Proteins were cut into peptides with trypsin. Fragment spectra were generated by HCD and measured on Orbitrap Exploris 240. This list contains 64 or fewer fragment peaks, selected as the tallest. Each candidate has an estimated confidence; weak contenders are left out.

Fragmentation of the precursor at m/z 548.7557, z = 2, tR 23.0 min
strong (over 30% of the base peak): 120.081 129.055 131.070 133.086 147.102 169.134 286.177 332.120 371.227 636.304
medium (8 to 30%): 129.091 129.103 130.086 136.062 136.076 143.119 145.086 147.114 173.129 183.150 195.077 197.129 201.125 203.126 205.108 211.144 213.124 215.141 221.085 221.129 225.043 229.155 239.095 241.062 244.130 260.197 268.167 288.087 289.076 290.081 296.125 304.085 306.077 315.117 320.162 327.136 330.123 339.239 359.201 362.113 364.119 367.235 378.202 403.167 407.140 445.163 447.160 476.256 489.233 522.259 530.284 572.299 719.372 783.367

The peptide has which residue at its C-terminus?
K (lysine).

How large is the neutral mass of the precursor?
Result 1095.497 Da; calc: (m/z − 1.00728) × 2.

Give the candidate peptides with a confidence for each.
(pyro)-QTTFNDM(ox)IK 99%

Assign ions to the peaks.
120.081: F immonium, 129.103: y1-H2O, 130.086: y1-NH3, 147.114: y1, 195.077: b2-H2O, 260.197: y2, 296.125: b3-H2O, 522.259: y4, 636.304: y5, 719.372: y6-CH4SO, 783.367: y6